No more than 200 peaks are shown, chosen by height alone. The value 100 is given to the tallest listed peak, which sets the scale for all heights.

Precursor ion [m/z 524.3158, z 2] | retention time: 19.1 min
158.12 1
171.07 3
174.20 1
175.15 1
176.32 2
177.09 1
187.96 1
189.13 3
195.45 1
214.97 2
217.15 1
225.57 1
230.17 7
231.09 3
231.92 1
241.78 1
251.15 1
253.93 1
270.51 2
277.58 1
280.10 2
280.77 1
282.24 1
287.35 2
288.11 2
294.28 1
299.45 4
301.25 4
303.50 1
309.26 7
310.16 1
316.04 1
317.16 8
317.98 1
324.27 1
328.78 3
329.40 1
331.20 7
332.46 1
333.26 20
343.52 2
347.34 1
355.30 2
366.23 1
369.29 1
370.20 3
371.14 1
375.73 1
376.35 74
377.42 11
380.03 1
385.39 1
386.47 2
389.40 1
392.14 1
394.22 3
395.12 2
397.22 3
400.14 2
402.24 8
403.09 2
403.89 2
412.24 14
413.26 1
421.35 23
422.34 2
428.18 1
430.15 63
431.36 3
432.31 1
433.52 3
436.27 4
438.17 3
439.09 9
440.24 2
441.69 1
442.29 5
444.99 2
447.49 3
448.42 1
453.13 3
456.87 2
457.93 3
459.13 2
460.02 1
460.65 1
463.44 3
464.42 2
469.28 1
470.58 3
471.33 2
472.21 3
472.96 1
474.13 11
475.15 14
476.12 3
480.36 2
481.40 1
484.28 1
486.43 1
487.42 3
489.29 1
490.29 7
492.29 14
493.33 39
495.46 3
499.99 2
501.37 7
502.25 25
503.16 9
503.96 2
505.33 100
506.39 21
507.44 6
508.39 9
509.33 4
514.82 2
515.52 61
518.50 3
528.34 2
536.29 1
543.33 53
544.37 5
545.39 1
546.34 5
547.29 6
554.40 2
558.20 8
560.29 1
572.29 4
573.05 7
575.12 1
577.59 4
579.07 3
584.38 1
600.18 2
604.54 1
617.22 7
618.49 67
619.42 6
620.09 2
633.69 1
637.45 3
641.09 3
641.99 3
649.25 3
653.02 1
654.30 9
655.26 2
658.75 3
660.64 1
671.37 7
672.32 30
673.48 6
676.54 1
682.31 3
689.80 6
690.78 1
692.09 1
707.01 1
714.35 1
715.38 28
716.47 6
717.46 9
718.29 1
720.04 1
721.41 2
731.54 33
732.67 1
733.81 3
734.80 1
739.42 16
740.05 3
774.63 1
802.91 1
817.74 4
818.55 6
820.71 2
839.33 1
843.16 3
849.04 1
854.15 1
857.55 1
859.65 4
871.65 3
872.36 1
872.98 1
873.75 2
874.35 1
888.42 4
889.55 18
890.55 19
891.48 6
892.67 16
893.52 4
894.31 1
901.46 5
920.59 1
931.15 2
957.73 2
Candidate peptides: {"TSQLLEK(+229.16)": "confident, 99%"}
Molecular formula: C43[13C]4H83N10[15N]O15 | Theoretical neutral mass: 1046.6175 Da | Backbone bonds with an ion: 6 of 6 | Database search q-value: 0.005 | Protein: Dynactin subunit 1 (Dctn1, O08788) | Residues whose order the peaks leave open: none
Peak annotations: y1 at 376.35; y2 at 505.33; y3 at 618.49; y4 at 731.54; y5 at 859.65; y6^2 at 474.13; b2 at 189.13; b3 at 317.16; b4 at 430.15; b5 at 543.33; b6 at 672.32; y5-H2O^2 at 421.35; b2-H2O at 171.07; b4-H2O at 412.24; b6-H2O at 654.30; prec-H2O^2 at 515.52; y1 isotope at 377.42; y2 isotope at 506.39; b5 isotope at 544.37; y3 isotope at 619.42; b6 isotope at 673.48; y4 isotope at 732.67

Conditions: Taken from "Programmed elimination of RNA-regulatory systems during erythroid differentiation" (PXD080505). The study's record names Homo sapiens and Mus musculus. Cleaved with trypsin. The experiment used CID for fragmentation. Fragment masses are of low resolution, good to about 0.5 m/z.